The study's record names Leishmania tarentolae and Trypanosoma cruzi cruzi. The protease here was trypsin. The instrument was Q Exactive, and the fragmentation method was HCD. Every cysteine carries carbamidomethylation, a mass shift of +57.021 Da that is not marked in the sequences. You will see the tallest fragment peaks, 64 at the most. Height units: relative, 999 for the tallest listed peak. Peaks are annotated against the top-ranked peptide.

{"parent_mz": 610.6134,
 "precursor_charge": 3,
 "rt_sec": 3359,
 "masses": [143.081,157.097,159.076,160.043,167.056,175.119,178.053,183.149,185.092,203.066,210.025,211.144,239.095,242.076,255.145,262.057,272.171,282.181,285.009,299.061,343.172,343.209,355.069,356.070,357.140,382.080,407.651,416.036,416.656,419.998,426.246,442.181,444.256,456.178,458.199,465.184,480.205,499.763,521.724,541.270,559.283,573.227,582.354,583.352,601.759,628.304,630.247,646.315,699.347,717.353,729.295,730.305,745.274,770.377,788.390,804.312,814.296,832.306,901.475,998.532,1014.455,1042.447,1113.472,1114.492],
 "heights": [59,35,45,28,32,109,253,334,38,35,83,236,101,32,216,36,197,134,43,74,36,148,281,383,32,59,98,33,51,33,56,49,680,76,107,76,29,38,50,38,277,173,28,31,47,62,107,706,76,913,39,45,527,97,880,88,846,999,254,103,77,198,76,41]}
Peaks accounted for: 175.119 (y1) | 272.171 (y2) | 343.209 (y3) | 444.256 (y4) | 559.283 (y5) | 646.315 (y6) | 717.353 (y7) | 788.390 (y8) | 901.475 (y9) | 998.532 (y10) | 499.763 (y10^2) | 343.172 (b3) | 458.199 (b4) | 573.227 (b5) | 630.247 (b6) | 745.274 (b7) | 832.306 (b8) | 416.656 (b8^2) | 465.184 (b9^2) | 1042.447 (b10) | 521.724 (b10^2) | 1113.472 (b11) | 255.145 (y2-17) | 426.246 (y4-18) | 541.270 (y5-18) | 628.304 (y6-18) | 699.347 (y7-18) | 770.377 (y8-18) | 814.296 (b8-18) | 407.651 (b8-18^2) | 456.178 (b9-18^2) | 804.312 (a8) | 1014.455 (a10) | 143.081 (internal AA) | 157.097 (internal SP-28) | 159.076 (internal AS) | 183.149 (internal PL-28) | 185.092 (internal SP) | 203.066 (internal DS) | 211.144 (internal PL) | 282.181 (internal PLA) | 357.140 (internal GDSP)
Best match: RADDDGDSPLAASDTAPR 0.99
Modified residues: none
Formula: C72H116N24O32
Calculated mass: 1828.8187 Da
Mass error: -0.2 ppm
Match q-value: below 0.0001
Source protein: Uncharacterized protein (LtaPh_1310700, A0A640KGW1)
Location: 262-279
Neutral mass: 1828.818 Da
Order taken from the database: R1-D3